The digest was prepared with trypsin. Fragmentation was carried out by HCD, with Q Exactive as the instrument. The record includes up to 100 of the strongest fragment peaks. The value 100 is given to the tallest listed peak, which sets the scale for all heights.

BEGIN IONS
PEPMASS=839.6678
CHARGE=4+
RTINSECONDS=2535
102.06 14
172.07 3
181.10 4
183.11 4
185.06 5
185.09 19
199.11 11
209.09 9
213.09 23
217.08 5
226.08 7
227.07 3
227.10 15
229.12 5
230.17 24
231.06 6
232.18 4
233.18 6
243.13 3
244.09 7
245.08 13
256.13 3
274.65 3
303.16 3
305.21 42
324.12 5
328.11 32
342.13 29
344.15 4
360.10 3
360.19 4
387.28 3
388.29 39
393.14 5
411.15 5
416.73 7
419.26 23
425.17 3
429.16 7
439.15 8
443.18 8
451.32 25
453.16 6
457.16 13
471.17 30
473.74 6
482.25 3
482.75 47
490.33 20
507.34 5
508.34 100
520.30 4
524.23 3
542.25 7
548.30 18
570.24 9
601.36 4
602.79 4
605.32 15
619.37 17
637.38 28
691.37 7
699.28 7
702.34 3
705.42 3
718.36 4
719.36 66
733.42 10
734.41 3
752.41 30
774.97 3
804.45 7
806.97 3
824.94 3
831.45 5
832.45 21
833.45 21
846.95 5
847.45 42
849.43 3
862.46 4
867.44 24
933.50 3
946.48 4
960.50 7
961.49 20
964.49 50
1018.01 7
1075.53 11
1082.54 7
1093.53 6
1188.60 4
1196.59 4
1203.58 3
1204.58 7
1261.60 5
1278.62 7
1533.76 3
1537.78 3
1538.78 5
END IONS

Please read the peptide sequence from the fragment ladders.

The 4+ precursor ion, m/z 839.6678, has neutral mass 3354.642 Da.

y series (read from the C-terminus; start 19.018, water plus a proton):
y1 451.32: +432.30 = K(+304.21)
y2 508.34: +57.02 = G
y3 637.38: +129.04 = E
y4 752.41: +115.03 = D
y5 867.44: +115.03 = D
y6 964.49: +97.05 = P
y7 1093.53: +129.04 = E
MH+ exceeds the last y ion by 2262.12, corresponding to a gap of unknown composition

b-ion series, N-terminus onward, starting at 1.007 (a proton):
b1 419.26: +418.25 = N with the terminal +304.21
b2 548.30: +129.04 = E
b3 605.32: +57.02 = G
b4 719.36: +114.04 = N
b5 832.45: +113.09 = L/I
b6 961.49: +129.04 = E
b7 1075.53: +114.04 = N
b8 1204.58: +129.05 = E
b9 1261.60: +57.02 = G

Across the two ladders, b 1261.60 to the complement of y 1093.53: 1001.53 = a gap of unknown composition

Putting the steps together: (+304.21)-NEGNLENEG{1001.53}EPDDEGK(+304.21). This is not a full sequence. Read L as L or I.

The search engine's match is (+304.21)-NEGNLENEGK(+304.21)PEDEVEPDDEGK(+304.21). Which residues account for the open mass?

K(+304.21)PEDEV accounts for the 1001.53 gap (calc. 1001.535).
Total: 3354.652 Da calculated, 3354.642 Da from the precursor.

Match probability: 99%
Interpreted peaks:
  102.06 imm E
  172.07 int(GN)
  185.09 int(PD-28)
  199.11 int(PE-28)
  209.09 int(PE-18)
  213.09 int(PD)
  217.08 int(ED-28)
  226.08 int(EN-18)
  227.07 int(ED-18)
  227.10 int(PE)
  229.12 int(EV)
  231.06 int(DD)
  243.13 int(LE)
  244.09 int(EN)
  245.08 int(ED)
  305.21 cleaved tag
  324.12 int(PED-18)
  328.11 int(PDD)
  342.13 int(PED)
  344.15 int(DEV)
  360.10 int(DDE)
  419.26 b1
  451.32 y1
  457.16 int(EPDD)
  471.17 int(PEDE)
  473.74 y6-18^2
  482.75 y6^2
  490.33 y2-18
  508.34 y2
  520.30 a2
  548.30 b2
  570.24 int(PEDEV)
  605.32 b3
  619.37 y3-18
  637.38 y3
  691.37 a4
  699.28 int(PEDEVE)
  702.34 b4-17
  719.36 b4
  733.42 int(NEGK(+304.21))
  752.41 y4
  804.45 a5
  832.45 b5
  833.45 b5 iso1
  847.45 b10^2
  849.43 y5-18
  867.44 y5
  933.50 a6
  946.48 y6-18
  960.50 b12^2
  961.49 b6
  964.49 y6
  1018.01 b13^2
  1075.53 b7
  1082.54 b14^2
  1093.53 y7
  1196.59 b16^2
  1204.58 b8
  1261.60 b9